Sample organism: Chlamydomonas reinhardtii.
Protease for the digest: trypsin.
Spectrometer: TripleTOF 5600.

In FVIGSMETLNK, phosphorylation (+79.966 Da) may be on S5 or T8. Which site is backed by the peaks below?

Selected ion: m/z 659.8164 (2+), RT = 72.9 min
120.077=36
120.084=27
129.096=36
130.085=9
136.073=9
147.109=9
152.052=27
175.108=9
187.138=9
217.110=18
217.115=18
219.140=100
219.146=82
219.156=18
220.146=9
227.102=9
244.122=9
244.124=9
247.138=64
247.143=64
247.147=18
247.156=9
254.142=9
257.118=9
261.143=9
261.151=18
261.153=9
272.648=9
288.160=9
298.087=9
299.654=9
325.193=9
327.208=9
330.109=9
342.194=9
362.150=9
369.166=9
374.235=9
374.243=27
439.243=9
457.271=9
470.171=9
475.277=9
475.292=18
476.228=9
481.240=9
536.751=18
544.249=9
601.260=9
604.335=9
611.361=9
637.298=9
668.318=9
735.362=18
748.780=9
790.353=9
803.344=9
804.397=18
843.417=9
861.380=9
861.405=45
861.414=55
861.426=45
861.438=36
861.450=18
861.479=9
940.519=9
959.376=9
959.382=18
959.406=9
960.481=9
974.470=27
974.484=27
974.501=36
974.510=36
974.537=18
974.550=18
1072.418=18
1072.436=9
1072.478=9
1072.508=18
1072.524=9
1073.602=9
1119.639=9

Placement on S5 fits y4 at 475.292, y5 at 604.335 and y6 at 735.362; placement on T8 does not. S5 bears the modification, and the peptide is FVIGS[Phospho]METLNK.

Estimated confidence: 0.99
Fragment ions:
120.084	immonium F
130.085	y1-NH3
219.146	a2
247.143	b2
261.153	y2
374.243	y3
457.271	y4-H2O
475.292	y4
536.751	y9 2+
604.335	y5
735.362	y6
804.397	y7-H3PO4
861.414	y8-H3PO4
959.382	y8
960.481	b9-H3PO4
974.501	y9-H3PO4
1072.478	y9